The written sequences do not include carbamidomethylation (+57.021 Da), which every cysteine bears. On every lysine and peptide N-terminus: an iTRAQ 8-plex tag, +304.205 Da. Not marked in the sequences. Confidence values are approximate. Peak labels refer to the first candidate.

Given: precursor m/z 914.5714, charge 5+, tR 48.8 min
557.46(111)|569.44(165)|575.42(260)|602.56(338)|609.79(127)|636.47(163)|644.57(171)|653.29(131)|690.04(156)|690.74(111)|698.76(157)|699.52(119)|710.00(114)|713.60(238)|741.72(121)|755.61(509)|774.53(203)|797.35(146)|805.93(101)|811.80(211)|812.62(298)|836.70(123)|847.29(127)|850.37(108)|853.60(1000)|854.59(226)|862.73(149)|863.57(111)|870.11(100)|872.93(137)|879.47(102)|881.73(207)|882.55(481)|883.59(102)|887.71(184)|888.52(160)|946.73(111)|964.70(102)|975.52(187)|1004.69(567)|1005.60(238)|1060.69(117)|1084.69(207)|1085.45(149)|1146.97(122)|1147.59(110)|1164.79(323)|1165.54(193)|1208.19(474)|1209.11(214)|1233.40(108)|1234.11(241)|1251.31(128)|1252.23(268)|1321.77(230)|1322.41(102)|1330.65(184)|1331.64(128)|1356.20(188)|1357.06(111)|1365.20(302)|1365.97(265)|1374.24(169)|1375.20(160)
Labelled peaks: 774.53 = y13^2; 882.55 = y15^2; 1004.69 = y17^2; 1084.69 = y18^2; 1164.79 = y19^2; 1208.19 = y20^2; 1374.24 = y24^2; 557.46 = b2; 575.42 = b7^2; 698.76 = b9^2; 755.61 = b10^2; 1365.20 = y24-H2O^2
Proposed sequence: DHCPDGYSCLLTVSGTSSCCPFSEGVSCDDGQHCCPR
Conf.: 90%
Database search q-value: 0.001

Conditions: The sample originates from Rattus rattus. Sample conditions: material: INS-1E insulinoma cells; strain: INS-1E. Proteins were proteolysed with trypsin. Instrument = LTQ Orbitrap Velos; fragmentation = CID. Fragment masses are of low resolution, good to about 0.5 m/z.